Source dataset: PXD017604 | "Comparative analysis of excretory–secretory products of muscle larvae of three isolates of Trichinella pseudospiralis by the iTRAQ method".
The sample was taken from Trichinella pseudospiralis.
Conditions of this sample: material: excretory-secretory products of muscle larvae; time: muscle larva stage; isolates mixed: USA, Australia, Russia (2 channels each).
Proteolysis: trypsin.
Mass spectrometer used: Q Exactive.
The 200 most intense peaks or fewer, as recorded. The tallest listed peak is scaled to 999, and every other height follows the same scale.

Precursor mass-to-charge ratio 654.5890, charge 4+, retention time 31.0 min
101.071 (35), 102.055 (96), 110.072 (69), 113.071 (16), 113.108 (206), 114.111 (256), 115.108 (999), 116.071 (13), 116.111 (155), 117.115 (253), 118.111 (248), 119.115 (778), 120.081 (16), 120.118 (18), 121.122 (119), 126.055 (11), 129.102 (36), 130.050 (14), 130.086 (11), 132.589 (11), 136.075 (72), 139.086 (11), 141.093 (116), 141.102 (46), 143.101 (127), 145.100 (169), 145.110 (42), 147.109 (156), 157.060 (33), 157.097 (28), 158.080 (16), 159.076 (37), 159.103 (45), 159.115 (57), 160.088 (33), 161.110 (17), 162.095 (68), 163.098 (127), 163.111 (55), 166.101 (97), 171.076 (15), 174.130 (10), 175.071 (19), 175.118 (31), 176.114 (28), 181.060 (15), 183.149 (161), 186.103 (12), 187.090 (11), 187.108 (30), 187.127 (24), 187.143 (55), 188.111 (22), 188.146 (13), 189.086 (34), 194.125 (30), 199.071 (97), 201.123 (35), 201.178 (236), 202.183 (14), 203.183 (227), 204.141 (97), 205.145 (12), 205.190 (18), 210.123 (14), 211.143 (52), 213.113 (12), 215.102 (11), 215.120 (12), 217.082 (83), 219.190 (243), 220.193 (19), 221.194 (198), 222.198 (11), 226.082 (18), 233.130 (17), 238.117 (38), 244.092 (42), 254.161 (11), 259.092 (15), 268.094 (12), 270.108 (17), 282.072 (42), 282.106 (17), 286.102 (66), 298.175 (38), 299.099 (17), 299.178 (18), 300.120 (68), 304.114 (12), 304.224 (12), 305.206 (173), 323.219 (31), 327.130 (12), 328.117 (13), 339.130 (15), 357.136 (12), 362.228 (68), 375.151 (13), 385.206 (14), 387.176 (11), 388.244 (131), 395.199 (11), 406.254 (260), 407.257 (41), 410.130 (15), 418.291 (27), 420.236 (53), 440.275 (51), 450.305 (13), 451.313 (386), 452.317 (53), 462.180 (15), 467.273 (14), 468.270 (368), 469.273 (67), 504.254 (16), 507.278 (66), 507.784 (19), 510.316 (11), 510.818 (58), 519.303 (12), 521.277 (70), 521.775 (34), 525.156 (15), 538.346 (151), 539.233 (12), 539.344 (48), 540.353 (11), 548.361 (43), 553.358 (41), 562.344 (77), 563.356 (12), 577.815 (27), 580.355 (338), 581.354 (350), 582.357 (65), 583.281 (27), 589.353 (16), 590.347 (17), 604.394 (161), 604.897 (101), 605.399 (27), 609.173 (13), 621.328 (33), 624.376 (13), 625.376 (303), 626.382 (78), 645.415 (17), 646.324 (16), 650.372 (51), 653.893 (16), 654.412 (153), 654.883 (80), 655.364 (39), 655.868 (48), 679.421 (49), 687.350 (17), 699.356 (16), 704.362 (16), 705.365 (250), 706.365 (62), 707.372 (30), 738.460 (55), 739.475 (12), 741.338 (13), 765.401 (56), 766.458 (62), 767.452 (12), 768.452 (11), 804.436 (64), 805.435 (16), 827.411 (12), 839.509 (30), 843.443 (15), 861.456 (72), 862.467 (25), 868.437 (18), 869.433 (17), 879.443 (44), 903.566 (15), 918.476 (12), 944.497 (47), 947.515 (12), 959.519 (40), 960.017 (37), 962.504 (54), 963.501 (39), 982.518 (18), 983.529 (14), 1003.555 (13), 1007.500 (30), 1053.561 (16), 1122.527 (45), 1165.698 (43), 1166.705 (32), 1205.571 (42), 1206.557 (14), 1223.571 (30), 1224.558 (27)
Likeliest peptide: (itraq8)-TPSDVGTPISSSEASESVEK(itraq8) - firm, 99%
Mods: an iTRAQ 8-plex tag on the N-terminus and an iTRAQ 8-plex tag on K20 | Elemental formula: C96[13C]14H183N27[15N]2O43 | Monoisotopic mass: 2614.3435 Da | Precursor error: -6.3 ppm | Share of listed intensity explained: 41% | Backbone bonds with an ion: 12 of 19 | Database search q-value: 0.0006 | Precursor neutral mass: 2614.327 Da | Stretches of unproven order: P2-S3, P8-E13, S15-E16
Annotated peaks: 451.313 = y1 | 580.355 = y2 | 679.421 = y3 | 766.458 = y4 | 982.518 = y6 | 1053.561 = y7 | 827.411 = y13 2+ | 406.254 = b1 | 590.347 = b3 | 705.365 = b4 | 804.436 = b5 | 861.456 = b6 | 962.504 = b7 | 583.281 = y8-NH3 2+ | 687.350 = b4-H2O | 843.443 = b6-H2O | 944.497 = b7-H2O | 562.344 = a3 | 286.102 = int(SSE-H2O) | 298.175 = int(PIS) | 304.114 = int(SSE) | 385.206 = int(PISS) | 102.055 = immonium E | 113.108 = reporter ion | 114.111 = reporter ion | 115.108 = reporter ion | 116.111 = reporter ion | 117.115 = reporter ion | 118.111 = reporter ion | 119.115 = reporter ion | 120.118 = reporter ion | 121.122 = reporter ion | 299.178 = int(PIS) 13C | 407.257 = b1 13C | 452.317 = y1 13C | 706.365 = b4 13C | 707.372 = b4 13C2 | 805.435 = b5 13C | 862.467 = b6 13C | 963.501 = b7 13C | 983.529 = y6 13C